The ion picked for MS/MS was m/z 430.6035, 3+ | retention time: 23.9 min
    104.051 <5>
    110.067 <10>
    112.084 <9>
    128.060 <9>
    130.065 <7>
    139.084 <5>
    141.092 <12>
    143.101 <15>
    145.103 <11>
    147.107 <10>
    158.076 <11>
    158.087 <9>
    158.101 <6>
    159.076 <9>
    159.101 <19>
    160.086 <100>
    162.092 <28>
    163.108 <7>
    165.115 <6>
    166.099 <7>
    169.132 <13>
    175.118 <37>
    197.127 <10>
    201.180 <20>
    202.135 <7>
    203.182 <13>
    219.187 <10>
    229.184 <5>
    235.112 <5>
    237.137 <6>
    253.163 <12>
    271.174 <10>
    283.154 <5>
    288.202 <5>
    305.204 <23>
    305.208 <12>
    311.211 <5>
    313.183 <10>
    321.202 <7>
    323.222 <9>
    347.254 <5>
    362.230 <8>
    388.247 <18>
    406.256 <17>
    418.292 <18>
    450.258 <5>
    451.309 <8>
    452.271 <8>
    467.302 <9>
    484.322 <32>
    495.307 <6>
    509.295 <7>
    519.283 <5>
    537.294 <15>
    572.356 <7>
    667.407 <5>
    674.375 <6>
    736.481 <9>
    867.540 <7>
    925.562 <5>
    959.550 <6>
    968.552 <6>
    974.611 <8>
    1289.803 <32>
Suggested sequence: [+304.2054]-TMLRPVLR
Reliability: 99%
PTMs: an iTRAQ 8-plex tag on the N-terminus
Precursor mass error: -5.4 ppm
Precursor neutral mass: 1288.789 Da
Order not fixed by the main ion series: L3-R4
Marked peaks: 104.051 = imm(M); 175.118 = y1; 271.174 = y2-17; 288.202 = y2; 305.208 = whole tag; 406.256 = b1; 452.271 = b5(2+); 484.322 = y4; 509.295 = a2; 519.283 = b2-18; 537.294 = b2; 736.481 = y6-17; 1289.803 = precursor

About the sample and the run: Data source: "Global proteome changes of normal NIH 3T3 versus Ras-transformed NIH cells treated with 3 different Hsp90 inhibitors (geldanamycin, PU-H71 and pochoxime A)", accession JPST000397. Species of origin: Mus musculus. Conditions of this sample: material: cultured fibroblast cells; time: 24 h treatment; medium: DMEM with 10% fetal bovine serum; mixed in run: normal NIH-3T3 and Ras-transformed NIH-3T3 cells treated with vehicle (DMSO), geldanamycin, PU-H71 or pochoxime A. Enzymatic digestion was performed using trypsin. Spectrometer: TripleTOF 5600.